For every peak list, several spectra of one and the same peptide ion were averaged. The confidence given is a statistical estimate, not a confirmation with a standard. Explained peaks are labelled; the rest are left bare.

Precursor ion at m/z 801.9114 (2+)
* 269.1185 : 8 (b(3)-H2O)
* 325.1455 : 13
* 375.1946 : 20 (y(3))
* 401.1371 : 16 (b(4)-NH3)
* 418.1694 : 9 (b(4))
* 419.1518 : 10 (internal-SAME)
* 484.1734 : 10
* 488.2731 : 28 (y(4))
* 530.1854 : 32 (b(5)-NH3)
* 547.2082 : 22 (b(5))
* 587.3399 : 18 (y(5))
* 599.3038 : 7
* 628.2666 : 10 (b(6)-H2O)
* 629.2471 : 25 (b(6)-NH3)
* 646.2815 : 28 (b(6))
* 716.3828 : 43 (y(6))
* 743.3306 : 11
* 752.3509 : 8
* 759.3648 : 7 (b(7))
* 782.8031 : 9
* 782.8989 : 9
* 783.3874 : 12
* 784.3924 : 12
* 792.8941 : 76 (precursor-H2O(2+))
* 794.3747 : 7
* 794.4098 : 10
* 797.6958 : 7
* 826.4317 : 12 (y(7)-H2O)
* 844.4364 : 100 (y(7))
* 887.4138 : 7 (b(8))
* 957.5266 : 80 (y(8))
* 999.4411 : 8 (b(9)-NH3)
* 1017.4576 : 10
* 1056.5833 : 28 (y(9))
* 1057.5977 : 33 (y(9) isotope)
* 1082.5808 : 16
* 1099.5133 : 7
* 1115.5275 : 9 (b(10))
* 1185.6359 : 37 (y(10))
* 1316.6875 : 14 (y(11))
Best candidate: QSAMEVLQEVLAER
Confidence: near certain
Modifications: none
Molecular formula: C67H115N19O24S
Calculated monoisotopic mass: 1601.8083 Da
Share of listed intensity explained: 82%
Backbone bonds with an ion: 9 of 13

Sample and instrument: Biological source: Zea mays. Acquired with CID fragmentation.